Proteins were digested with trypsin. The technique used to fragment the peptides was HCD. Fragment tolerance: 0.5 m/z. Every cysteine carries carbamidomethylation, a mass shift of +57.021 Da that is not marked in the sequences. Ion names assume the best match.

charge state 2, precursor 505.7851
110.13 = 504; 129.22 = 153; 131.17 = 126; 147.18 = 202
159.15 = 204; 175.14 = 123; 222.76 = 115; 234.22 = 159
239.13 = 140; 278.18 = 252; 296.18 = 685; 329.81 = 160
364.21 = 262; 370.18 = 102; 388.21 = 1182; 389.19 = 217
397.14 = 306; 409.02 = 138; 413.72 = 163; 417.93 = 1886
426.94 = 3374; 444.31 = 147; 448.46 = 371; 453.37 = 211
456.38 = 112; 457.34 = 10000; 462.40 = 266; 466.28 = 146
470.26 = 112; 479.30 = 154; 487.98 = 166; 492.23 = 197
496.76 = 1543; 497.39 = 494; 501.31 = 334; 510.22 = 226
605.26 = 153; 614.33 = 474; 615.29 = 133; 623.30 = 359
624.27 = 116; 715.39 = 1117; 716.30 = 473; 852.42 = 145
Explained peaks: 110.13 [Imm-H], 147.18 [y1], 159.15 [b2], 278.18 [b3-H2O], 296.18 [b3], 388.21 [y4], 389.19 [y4+i], 397.14 [b4], 417.93 [y8-H2O^2], 426.94 [y8^2], 453.37 [y9-H2O^2], 462.40 [y9^2], 496.76 [p-H2O^2], 501.31 [y5], 510.22 [b5], 614.33 [y6], 615.29 [y6+i], 623.30 [b6], 624.27 [b6+i], 715.39 [y7], 716.30 [y7+i]
Call: SAHTILPGSK
Confidence: confident
Theoretical neutral mass: 1009.5556 Da
Matched intensity: 50%
Cleavages seen: 7 of 9
Measured neutral mass: 1009.556 Da